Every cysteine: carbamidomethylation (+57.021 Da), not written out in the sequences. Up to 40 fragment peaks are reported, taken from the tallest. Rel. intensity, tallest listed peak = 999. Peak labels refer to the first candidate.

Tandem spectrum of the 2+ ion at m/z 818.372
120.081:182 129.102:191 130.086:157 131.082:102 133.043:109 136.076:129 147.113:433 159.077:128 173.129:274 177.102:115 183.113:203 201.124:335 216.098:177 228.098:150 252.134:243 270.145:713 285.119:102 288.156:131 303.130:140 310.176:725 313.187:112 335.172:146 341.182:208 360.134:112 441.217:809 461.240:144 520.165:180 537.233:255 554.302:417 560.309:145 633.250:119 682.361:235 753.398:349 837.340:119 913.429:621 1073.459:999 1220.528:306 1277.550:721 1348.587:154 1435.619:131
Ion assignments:
ion	m/z
imm F	120.081
y1-H2O	129.102
y1-NH3	130.086
internal SA-CO	131.082
imm C(cam)	133.043
imm Y	136.076
y1	147.113
internal SA	159.077
a2	173.129
b2-H2O	183.113
b2	201.124
internal SAG	216.098
b3-H2O	270.145
b3	288.156
internal SSAG	303.130
y2	310.176
internal AQI	313.187
b4-H2O	341.182
internal CAQ	360.134
y3	441.217
internal CCAQ	520.165
y8++	537.233
y4	554.302
y5	682.361
y6	753.398
y7	913.429
y8	1073.459
y9	1220.528
y10	1277.550
y11	1348.587
y12	1435.619
Call: LSSAGFCCAQIMYK [99%]
PTMs: only the fixed ones
Chemical formula: C70H110N18O21S3
Measured neutral mass: 1634.729 Da
Order not shown by the fragments: L1-S2

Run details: Organisms in this study: Sulfurospirillum multivorans and Sulfurospirillum cavolei NBRC 109482. Conditions of this sample: material: cells; extract: crude extract, short SDS gel cleanup. The proteins had been digested by trypsin. Measured on Orbitrap Fusion (HCD).